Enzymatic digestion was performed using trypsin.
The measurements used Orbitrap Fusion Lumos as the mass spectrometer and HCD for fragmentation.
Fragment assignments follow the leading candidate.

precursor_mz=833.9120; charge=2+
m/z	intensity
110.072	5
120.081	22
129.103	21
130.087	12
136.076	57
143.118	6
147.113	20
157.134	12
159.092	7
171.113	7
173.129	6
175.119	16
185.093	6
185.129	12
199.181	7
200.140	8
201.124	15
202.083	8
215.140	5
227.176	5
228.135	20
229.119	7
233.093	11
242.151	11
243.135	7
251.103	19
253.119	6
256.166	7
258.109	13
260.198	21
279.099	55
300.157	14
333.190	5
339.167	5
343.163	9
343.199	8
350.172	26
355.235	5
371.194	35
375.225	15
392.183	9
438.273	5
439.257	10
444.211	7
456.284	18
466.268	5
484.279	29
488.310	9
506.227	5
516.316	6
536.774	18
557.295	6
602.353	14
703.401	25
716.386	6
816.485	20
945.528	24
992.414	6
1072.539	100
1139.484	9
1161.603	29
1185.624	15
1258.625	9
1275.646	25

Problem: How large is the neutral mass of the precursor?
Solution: Neutral mass: 1665.809 Da; formula: (m/z − 1.00728) × 2.

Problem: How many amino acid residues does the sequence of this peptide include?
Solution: 14 residues in total.

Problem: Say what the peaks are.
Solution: y1 +K at 147.11, y2 +I at 260.20, y3 +D at 375.23, y4 +L at 488.31, y5 +N at 602.35, y6 +T at 703.40, y7 +L at 816.49, y8 +E at 945.53, y10 +SE at 1161.60, y11 +N at 1275.65, b2 +YD at 279.10, b3 +I at 392.18, b4 +N at 506.23, y1-H2O at 129.10, y1-NH3 at 130.09, y11-NH3 at 1258.63, a2 at 251.10, internal-DIN at 343.16, internal-INSE at 444.21, immonium Y at 136.08

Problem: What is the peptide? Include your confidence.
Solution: {"YDINSEELTNLDIK": 0.99}